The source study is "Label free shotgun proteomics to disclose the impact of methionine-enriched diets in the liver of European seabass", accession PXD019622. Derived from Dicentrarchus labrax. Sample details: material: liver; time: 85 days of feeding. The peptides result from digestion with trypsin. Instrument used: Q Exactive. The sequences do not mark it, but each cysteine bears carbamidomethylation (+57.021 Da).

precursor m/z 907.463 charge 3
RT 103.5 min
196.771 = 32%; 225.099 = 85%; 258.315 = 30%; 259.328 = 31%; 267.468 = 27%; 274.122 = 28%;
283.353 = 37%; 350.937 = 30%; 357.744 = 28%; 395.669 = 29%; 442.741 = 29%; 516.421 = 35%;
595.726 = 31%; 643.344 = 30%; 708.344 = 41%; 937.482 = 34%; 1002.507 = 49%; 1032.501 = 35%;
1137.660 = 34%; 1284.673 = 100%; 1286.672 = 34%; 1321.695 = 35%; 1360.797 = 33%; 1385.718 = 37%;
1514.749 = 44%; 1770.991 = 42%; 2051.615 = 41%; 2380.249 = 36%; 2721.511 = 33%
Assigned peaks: y8 at 937.482 | y11 +PLH at 1284.673 | y12 +T at 1385.718 | y13 +E at 1514.749 | b2 +HS at 225.099 | b7 at 708.344
Shortlist:
  HSAQVNAATVGAVETPLHLVCSFSPK	60%
  other	40%
Observed mass: 2719.367 Da